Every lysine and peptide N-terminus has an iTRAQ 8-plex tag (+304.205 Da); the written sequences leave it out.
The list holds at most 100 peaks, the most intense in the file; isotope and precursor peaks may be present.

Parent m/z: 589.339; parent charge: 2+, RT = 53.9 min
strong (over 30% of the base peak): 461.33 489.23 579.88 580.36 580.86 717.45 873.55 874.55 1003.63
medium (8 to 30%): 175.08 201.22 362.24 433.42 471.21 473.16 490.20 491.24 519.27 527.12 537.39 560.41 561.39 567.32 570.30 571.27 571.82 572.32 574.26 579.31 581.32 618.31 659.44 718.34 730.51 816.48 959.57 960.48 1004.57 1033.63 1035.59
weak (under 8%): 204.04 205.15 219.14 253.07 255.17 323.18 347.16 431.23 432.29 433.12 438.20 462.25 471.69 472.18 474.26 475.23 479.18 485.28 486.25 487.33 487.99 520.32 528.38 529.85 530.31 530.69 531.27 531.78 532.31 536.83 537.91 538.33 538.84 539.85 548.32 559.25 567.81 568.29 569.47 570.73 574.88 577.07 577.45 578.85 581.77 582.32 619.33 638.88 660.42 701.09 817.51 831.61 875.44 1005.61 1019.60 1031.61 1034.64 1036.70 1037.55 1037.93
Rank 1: GVVVATGDR - 99%
Formula: C43[13C]7H88N15[15N]O16; Share of listed intensity explained: 31%; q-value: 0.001; Source protein: Sodium/potassium-transporting ATPase subunit alpha-3 (Atp1a3, Q6PIC6); Position in protein: 246-254; Order not shown by the fragments: G7-D8
Annotation: 175.08: y1 | 347.16: y3 | 362.24: b1 | 431.23: y4-NH3 | 433.42: a2 | 461.33: b2 | 462.25: b2 M+1 | 519.27: y5 | 520.32: y5 M+1 | 532.31: a3 | 560.41: b3 | 561.39: b3 M+1 | 579.88: precursor-H2O^2 | 618.31: y6 | 619.33: y6 M+1 | 659.44: b4 | 660.42: b4 M+1 | 717.45: y7 | 718.34: y7 M+1 | 730.51: b5 | 816.48: y8 | 831.61: b6 | 1003.63: b8 | 1004.57: b8 M+1

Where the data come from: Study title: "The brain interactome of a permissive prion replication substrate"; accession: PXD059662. Taxonomy: Mus musculus. Transcardiac 2% formaldehyde perfusion crosslinking; brain lysate immunoprecipitation with anti-PrP Fab (HuM-D18) beads; acid elution, TCEP reduction, 4-vinylpyridine alkylation, trypsin digestion, iTRAQ 8-plex labelling, C18 cleanup; LC-MS/MS on Orbitrap Fusion. Recorded for this sample: material: brain; treatment: in vivo formaldehyde crosslinking (transcardiac perfusion); extract: anti-PrP immunoprecipitation eluate (HuM-D18 Fab), tryptic peptides. Proteolytic enzyme: trypsin. Instrument: Orbitrap Fusion (fragmentation by CID). Low-resolution MS/MS; allow 0.5 m/z on fragment masses.